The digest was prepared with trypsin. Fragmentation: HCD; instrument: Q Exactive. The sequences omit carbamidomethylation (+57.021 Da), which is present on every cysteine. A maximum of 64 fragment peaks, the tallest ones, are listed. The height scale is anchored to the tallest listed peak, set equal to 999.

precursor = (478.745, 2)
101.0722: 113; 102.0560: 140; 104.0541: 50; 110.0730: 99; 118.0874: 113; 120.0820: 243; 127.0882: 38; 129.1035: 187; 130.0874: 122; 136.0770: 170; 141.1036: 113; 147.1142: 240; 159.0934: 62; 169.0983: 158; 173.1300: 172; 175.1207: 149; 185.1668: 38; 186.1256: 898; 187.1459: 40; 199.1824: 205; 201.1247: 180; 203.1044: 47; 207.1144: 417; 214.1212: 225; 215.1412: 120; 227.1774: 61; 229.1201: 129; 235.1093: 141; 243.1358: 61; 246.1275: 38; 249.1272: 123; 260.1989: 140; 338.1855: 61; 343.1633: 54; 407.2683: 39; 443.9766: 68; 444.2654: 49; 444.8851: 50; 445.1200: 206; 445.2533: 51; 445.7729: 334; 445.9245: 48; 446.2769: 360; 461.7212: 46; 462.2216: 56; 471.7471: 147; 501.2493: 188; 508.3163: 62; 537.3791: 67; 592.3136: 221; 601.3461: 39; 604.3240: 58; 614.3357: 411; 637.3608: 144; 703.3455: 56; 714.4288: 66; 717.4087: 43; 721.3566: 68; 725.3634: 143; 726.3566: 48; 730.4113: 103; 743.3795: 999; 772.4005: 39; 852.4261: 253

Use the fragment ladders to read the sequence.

The precursor appears at m/z 478.745 with charge 2+; its neutral mass is 955.475 Da.

Stepping through the y ions from the C-terminus, beginning from water plus a proton (19.018):
y1 175.1207: +156.1029 = R
y2 338.1855: +163.0648 = Y
y3 501.2493: +163.0638 = Y
y4 614.3357: +113.0864 = L/I
y5 743.3795: +129.0438 = E
From the final y ion to the whole peptide (MH+): 213.10 = a gap that could be G + R, or N + V

b ions: N-terminus first, starting mass one proton (1.007):
b2 214.1212: +213.1139 = a gap that could be G + R, or N + V
b3 343.1633: +129.0421 = E

Combined: (213.1139 Da)ELYYR. These steps give only the mass of each gap. L is written for L/I.

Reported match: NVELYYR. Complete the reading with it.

NV accounts for the 213.1139 gap (calc. 213.111).
Whole peptide: calculated 955.476 Da, measured 955.475.

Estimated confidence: 98%
Labelled peaks: 175.12 [y1], 338.19 [y2], 501.25 [y3], 614.34 [y4], 743.38 [y5], 214.12 [b2], 343.16 [b3], 725.36 [y5-18], 726.36 [y5-17], 186.13 [a2], 102.06 [imm E], 136.08 [imm Y]